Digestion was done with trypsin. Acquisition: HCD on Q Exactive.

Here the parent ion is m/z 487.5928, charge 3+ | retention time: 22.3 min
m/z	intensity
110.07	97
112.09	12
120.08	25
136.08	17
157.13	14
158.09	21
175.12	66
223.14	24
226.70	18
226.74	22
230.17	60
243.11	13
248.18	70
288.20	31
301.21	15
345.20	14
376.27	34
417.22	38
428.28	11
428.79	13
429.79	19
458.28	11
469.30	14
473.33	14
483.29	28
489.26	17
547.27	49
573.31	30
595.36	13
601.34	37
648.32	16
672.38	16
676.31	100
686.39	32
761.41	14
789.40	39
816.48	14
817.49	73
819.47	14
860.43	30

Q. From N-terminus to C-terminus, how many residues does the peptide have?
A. 12 residues.

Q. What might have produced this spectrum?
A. [TMT6plex]-AMDELAIAGNAR
ID confidence: 99%

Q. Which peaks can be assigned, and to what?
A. 112.09 imm(R-NH3), 158.09 y1-NH3, 175.12 y1, 230.17 intact tag, 243.11 internal AGN, 301.21 b1, 417.22 y4, 547.27 b3, 601.34 y6, 648.32 a4, 672.38 y7, 676.31 b4, 761.41 a5, 789.40 b5, 860.43 b6

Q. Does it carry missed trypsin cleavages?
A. Zero.